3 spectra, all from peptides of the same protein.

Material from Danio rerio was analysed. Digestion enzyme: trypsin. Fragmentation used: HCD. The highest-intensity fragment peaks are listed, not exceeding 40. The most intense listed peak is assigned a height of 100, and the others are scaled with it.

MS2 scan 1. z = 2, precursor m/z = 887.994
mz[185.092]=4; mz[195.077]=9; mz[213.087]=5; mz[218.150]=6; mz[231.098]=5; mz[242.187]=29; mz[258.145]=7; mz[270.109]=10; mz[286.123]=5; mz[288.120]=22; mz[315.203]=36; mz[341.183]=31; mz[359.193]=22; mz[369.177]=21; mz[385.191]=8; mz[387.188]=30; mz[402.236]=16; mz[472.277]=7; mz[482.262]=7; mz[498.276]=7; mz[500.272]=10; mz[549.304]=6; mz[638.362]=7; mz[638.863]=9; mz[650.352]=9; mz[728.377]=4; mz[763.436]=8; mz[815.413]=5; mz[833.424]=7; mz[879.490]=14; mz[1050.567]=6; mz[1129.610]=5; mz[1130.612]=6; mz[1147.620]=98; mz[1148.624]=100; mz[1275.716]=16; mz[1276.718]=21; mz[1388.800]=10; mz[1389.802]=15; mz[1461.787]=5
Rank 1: ETGVLKPGMVLTFSPAK (confidence 99%)
Fragment assignments:
y2: 218.150
y3: 315.203
y4: 402.236
y5: 549.304
y6: 650.352
y7: 763.436
y10: 1050.567
y11: 1147.620
y12: 1275.716
y12++: 638.362
y13: 1388.800
b2: 231.098
b3: 288.120
b4: 387.188
b5: 500.272
y11-H2O: 1129.610
b2-H2O: 213.087
b3-H2O: 270.109
b4-H2O: 369.177
b5-H2O: 482.262
a4: 359.193
a5: 472.277
int(SP): 185.092
int(LK): 242.187
int(TGV): 258.145
int(PGM): 286.123
int(PGMV): 385.191
int(PGMVL): 498.276
y12++ M+1: 638.863
y11-H2O M+1: 1130.612
y11 M+1: 1148.624
y12 M+1: 1276.718
y13 M+1: 1389.802

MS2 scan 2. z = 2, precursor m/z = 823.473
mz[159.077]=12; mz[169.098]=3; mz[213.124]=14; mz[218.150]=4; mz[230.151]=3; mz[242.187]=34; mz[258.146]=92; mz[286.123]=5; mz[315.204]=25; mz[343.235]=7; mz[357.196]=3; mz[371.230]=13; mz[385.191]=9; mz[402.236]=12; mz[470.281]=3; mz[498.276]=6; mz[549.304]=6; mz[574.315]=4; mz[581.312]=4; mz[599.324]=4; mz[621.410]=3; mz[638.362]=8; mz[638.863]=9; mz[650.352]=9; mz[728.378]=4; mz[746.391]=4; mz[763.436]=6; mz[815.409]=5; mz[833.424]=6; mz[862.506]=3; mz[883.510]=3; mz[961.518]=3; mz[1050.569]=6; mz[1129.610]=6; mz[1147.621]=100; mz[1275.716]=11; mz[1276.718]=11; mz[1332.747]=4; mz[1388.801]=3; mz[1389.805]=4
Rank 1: TGVLKPGMVLTFSPAK (confidence 99%)
Fragment assignments:
y2: 218.150
y3: 315.204
y4: 402.236
y5: 549.304
y6: 650.352
y7: 763.436
y8: 862.506
y10: 1050.569
y11: 1147.621
y11++: 574.315
y12: 1275.716
y12++: 638.362
y13: 1388.801
b2: 159.077
b3: 258.146
b4: 371.230
b9: 883.510
y11-H2O: 1129.610
a3: 230.151
a4: 343.235
int(PA): 169.098
int(LK): 242.187
int(PGM): 286.123
int(PGMV): 385.191
int(PGMVL): 498.276
int(PGMVLT): 599.324
y12++ M+1: 638.863
y12 M+1: 1276.718
y13 M+1: 1389.805

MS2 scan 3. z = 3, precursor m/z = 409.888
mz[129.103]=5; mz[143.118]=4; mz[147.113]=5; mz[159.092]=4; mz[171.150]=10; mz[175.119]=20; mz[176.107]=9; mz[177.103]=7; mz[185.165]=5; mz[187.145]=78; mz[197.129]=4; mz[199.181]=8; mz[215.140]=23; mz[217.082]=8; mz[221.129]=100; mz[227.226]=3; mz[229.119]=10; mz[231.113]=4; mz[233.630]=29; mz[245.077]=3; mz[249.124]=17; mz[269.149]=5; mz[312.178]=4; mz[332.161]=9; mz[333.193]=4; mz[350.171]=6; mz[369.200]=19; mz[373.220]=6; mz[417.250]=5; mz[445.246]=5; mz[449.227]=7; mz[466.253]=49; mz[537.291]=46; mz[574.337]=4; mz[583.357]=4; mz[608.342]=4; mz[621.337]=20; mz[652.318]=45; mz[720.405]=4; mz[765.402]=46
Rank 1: TFTIIDAPGHR (confidence 99%)
Fragment assignments:
y1: 175.119
y2: 312.178
y3: 369.200
y4: 466.253
y4++: 233.630
y5: 537.291
y5++: 269.149
y6: 652.318
y7: 765.402
b2: 249.124
b3: 350.171
y4-NH3: 449.227
b2-H2O: 231.113
b3-H2O: 332.161
b4-H2O: 445.246
a2: 221.129
int(TI-CO): 187.145
int(TI-H2O): 197.129
int(TI): 215.140
int(ID): 229.119

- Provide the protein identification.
  Elongation factor 1-alpha (eef1a1l3, Q7ZWA1).

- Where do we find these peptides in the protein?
  TFTIIDAPGHR (111-121), ETGVLKPGMVLTFSPAK (293-309), TGVLKPGMVLTFSPAK (294-309).

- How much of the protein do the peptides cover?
  28/483 residues (6%).